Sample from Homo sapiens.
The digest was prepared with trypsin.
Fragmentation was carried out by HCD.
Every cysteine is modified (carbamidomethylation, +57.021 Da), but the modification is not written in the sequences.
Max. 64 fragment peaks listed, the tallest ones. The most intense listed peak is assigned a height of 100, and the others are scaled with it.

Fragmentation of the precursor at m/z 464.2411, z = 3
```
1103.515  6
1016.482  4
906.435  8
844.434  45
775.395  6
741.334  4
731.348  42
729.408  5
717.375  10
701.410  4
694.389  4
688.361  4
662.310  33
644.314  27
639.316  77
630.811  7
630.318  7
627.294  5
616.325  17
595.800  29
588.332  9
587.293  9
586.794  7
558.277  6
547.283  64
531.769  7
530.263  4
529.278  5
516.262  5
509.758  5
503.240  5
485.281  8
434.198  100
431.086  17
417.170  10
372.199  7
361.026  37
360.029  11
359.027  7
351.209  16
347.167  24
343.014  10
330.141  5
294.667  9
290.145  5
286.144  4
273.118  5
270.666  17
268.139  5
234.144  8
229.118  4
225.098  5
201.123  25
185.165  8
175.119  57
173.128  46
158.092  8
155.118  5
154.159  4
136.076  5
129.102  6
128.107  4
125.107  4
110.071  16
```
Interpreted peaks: y1-NH3 (158.09) | a2 (173.13) | y1 (175.12) | b2 (201.12) | internal LD (229.12) | y2-NH3 (273.12) | y2 (290.15) | y3-NH3 (330.14) | y3 (347.17) | internal SQR (372.20) | y4-NH3 (417.17) | y4 (434.20) | b4 (485.28) | internal SQRM (503.24) | internal RMLD (516.26) | y5-H2O (529.28) | y9++ (531.77) | y5 (547.28) | y10-H2O++ (586.79) | y10-H2O++ M+1 (587.29) | a5 (588.33) | y10++ (595.80) | b5 (616.33) | y11++ (639.32) | y6 (662.31) | a6 (701.41) | b6 (729.41) | y7 (775.40) | b7 (844.43) | y8 (906.44)
ID: LSQRMLDISGDR (firm, 99%)
Mods: none | Chemical formula: C56H99N19O20S | Monoisotopic mass: 1389.7034 Da | Precursor mass error: -1.4 ppm | Protein's organism: Homo sapiens | Precursor neutral mass: 1389.701 Da